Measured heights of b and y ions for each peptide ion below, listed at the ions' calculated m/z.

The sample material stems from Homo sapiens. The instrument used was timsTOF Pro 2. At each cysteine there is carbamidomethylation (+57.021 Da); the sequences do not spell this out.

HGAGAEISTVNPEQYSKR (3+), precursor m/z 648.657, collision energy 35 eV
454.235  921 (y_7++), 511.257  827 (y_8++), 523.226  806 (b_6), 553.309  611 (y_4), 611.315  669 (y_10++), 636.310  770 (b_7), 681.368  396 (y_5), 821.379  266 (b_16++)
824.390  1000 (b_9), 839.923  367 (y_15++), 903.953  784 (y_17++), 907.463  475 (y_7), 923.458  295 (b_10), 1021.506  425 (y_8), 1037.501  734 (b_11), 1120.575  403 (y_9)
1263.596  130 (b_13), 1308.654  712 (y_11)

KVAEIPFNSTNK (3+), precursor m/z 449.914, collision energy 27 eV
261.156  422 (y_2), 299.208  271 (b_3), 362.203  490 (y_3), 404.203  646 (y_7++), 428.250  802 (b_4), 449.235  573 (y_4), 541.334  1000 (b_5), 563.278  630 (y_5)
638.387  562 (b_6), 710.347  943 (y_6), 785.456  339 (b_7), 807.400  557 (y_7)

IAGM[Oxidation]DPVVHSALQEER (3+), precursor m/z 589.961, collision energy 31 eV
242.150  603 (b_3), 304.162  201 (y_2), 433.204  48 (y_3), 468.734  476 (b_9++), 485.241  513 (y_8++), 504.212  646 (b_5), 534.775  339 (y_9++), 561.263  381 (y_4)
601.265  434 (b_6), 632.836  889 (y_11++), 674.347  344 (y_5), 690.349  365 (y_12++), 700.333  206 (b_7), 745.384  476 (y_6), 763.867  471 (y_13++), 792.378  667 (y_14++)
797.383  381 (b_15++), 799.402  513 (b_8), 827.896  1000 (y_15++), 832.416  423 (y_7), 969.475  407 (y_8), 1068.543  407 (y_9), 1264.664  339 (y_11)